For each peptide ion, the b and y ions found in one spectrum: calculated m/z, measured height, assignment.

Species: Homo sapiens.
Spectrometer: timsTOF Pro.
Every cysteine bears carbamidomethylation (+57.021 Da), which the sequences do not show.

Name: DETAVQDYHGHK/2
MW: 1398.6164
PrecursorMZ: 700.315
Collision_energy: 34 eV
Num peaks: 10
341.193 50 y3
417.162 87 b4
478.252 57 y4
516.230 65 b5
641.315 100 y5
756.342 24 y6
884.401 61 y7
983.469 70 y8
1054.506 45 y9
1155.554 55 y10

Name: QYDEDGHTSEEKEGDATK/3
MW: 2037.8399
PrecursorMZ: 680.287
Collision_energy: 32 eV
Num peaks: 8
491.246 52 y5
694.818 100 y13 2+
752.332 92 y14 2+
816.853 79 y15 2+
874.366 74 y16 2+
877.426 39 y8
896.351 68 b16 2+
1093.501 48 y10

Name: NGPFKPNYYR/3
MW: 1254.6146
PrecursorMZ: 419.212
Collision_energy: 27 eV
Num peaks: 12
251.126 39 y3 2+
269.124 55 b3
321.174 25 b6 2+
338.182 37 y2
378.195 38 b7 2+
420.722 51 y6 2+
501.246 49 y3
541.259 100 b9 2+
615.289 18 y4
712.341 41 y5
840.436 17 y6
987.505 48 y7

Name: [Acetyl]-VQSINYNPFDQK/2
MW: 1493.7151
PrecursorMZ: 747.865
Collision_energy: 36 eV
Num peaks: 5
357.177 48 b3
470.261 66 b4
747.367 64 b6
1025.469 100 y8
1138.553 17 y9

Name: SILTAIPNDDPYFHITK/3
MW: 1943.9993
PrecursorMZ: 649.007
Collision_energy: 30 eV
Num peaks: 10
453.248 83 y7 2+
486.292 15 b5
498.303 53 y4
673.822 83 y11 2+
730.364 62 y12 2+
765.883 74 y13 2+
872.949 59 y15 2+
905.488 47 y7
1135.542 21 y9
1249.585 100 y10

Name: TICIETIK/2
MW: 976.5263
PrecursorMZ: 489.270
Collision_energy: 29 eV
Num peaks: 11
215.139 14 b2
260.197 13 y2
361.245 38 y3
375.170 14 b3
488.254 9 b4
490.287 11 y4
603.371 52 y5
617.296 13 b5
763.402 100 y6
831.428 9 b7
876.486 11 y7

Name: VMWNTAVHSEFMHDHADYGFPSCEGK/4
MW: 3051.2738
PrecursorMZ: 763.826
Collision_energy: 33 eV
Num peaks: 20
231.116 98 b2
339.150 67 y6 2+
441.195 42 y8 2+
531.238 46 b4
580.240 64 y5
677.292 77 y6
741.801 28 y13 2+
824.361 100 y7
881.382 39 y8
939.451 37 b8
949.385 76 y16 2+
1044.446 35 y9
1057.423 88 y18 2+
1114.968 53 b19 2+
1125.952 39 y19 2+
1159.472 36 y10
1188.502 94 b20 2+
1211.005 43 y21 2+
1230.510 25 y11
1261.529 42 y22 2+

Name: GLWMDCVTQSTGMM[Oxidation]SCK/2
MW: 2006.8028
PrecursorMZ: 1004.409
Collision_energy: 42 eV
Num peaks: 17
357.192 90 b3
488.233 48 b4
541.211 59 y4
603.260 92 b5
672.251 63 y5
729.273 70 y6
763.290 78 b6
830.320 100 y7
862.359 61 b7
917.353 50 y8
963.406 48 b8
1045.411 84 y9
1091.465 59 b9
1146.459 86 y10
1178.497 55 b10
1245.527 55 y11
1520.585 24 y13

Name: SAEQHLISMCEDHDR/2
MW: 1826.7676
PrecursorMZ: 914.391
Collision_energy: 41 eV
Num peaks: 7
427.205 45 y3
553.237 100 b5
666.321 21 b6
779.405 38 b7
1049.378 40 y8
1162.462 56 y9
1275.546 38 y10

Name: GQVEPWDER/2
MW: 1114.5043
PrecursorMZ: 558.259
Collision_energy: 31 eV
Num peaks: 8
304.162 38 y2
414.198 20 b4
419.188 31 y3
605.268 22 y4
702.321 100 y5
812.357 20 b7
831.363 71 y6
930.432 60 y7

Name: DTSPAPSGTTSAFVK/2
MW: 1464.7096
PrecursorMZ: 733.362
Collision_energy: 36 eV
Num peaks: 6
753.414 46 y7
810.436 100 y8
897.468 53 y9
994.520 82 y10
1162.610 10 y12
1249.642 80 y13

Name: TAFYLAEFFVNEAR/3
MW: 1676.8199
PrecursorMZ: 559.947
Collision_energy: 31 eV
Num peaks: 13
246.156 100 y2
320.160 56 b3
375.199 76 y3
483.224 61 b4
489.242 81 y4
588.310 88 y5
596.308 40 b5
735.378 90 y6
882.447 46 y7
943.456 39 b8
1011.489 61 y8
1082.526 46 y9
1195.611 40 y10

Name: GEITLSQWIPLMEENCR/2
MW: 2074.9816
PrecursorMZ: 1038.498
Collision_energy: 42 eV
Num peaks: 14
300.155 63 b3
401.203 53 b4
514.287 60 b5
601.319 59 b6
707.278 51 y5
729.378 63 b7
838.318 40 y6
915.457 100 b8
1028.541 48 b9
1048.455 71 y8
1161.539 53 y9
1238.678 30 b11
1347.618 65 y10
1475.677 50 y11

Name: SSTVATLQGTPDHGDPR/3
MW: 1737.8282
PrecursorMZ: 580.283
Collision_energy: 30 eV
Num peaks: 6
272.172 100 y2
596.789 43 y11 2+
682.831 62 y13 2+
793.359 63 y7
894.406 37 y8
1079.486 62 y10